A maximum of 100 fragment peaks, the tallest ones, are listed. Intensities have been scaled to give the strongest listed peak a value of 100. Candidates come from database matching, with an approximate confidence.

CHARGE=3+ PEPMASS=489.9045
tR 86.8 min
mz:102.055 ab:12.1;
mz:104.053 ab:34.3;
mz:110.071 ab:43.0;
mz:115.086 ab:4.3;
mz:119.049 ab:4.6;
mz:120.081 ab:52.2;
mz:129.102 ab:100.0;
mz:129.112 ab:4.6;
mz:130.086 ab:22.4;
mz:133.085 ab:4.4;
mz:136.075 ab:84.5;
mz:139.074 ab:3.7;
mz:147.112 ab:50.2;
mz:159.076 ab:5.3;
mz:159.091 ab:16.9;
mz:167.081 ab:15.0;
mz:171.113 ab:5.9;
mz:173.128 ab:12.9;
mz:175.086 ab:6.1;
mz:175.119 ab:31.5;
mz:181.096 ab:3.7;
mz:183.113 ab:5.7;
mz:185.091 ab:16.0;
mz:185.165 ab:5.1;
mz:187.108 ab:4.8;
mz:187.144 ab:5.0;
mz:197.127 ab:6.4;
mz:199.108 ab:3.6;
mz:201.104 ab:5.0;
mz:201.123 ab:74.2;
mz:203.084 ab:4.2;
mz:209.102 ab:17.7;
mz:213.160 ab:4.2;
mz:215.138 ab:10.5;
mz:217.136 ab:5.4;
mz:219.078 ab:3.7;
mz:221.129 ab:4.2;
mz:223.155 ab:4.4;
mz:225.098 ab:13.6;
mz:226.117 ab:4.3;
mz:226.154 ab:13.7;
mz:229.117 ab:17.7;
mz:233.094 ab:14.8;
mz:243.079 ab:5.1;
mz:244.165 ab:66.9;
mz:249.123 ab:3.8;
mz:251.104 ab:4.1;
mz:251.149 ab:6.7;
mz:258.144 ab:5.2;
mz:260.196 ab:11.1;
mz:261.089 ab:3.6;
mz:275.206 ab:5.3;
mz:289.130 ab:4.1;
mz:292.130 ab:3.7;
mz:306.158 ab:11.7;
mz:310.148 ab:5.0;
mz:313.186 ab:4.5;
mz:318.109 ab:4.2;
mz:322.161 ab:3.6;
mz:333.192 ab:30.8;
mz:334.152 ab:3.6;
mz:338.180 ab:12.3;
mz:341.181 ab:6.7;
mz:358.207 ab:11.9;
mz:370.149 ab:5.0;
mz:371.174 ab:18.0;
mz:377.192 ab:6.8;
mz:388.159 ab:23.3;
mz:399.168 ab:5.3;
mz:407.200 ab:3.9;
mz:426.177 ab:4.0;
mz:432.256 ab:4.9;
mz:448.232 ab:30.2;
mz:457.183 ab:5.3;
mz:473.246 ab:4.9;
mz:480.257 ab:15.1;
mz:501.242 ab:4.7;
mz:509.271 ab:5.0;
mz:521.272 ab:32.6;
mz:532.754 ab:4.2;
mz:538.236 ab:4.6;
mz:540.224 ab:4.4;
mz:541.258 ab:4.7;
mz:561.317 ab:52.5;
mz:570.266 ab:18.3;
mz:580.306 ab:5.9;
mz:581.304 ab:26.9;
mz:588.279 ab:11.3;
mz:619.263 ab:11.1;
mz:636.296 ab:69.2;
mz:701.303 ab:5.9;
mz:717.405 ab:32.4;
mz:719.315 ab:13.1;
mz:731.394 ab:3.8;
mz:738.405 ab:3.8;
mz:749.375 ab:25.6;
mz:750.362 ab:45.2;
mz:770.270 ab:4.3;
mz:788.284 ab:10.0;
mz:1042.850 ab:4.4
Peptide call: YSHISMLDYNPK
Match confidence: 0.99
PTMs: none | Precursor error: +3.6 ppm | Explained intensity: 46% | Bond coverage: 10 of 11 | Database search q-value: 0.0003 | Protein: Noelin (Olfm1, O88998) | Observed mass: 1466.692 Da
Fragment assignments: y1-18 at 129.102, immonium Y at 136.075, y5 at 636.296, y2 at 244.165, y1 at 147.112, immonium H at 110.071, immonium M at 104.053, y4 at 521.272, y6 at 749.375, b3 at 388.159, y1-17 at 130.086, b5-18 at 570.266, b2-18 at 233.094, y2-18 at 226.154, b6 at 719.315, SHI internal at 338.180, y3 at 358.207, b5 at 588.279, y5-17 at 619.263, y3-17 at 341.181, b6-18 at 701.303, b3-18 at 370.149, a4 at 473.246, b4 at 501.242, b2 at 251.104
Apparently also in the isolation window: AHTM[+15.9949]TDDVTFWK (3+), giving b2 at 209.102, b3 at 310.148, y2 at 333.192, b4 at 457.183, y3 at 480.257, y4 at 581.304, b7 at 788.284

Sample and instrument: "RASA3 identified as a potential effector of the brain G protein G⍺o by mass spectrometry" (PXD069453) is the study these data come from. The specimen is from Mus musculus. Whole brain lysate pretreated with GDP or GTPγS; anti-Gαo or control IgG crosslinked-bead IP; short SDS-PAGE gel plug, in-gel trypsin digestion; nanoACQUITY UPLC C18, Q Exactive Plus DDA HCD. Experimental condition: material: whole brain lysate immunoprecipitate; treatment: anti-Gαo IP, GTPγS; dose: 100 µM nucleotide; extract: gel plug in-gel tryptic digest. Enzyme used for proteolysis: trypsin. Instrument = Q Exactive Plus.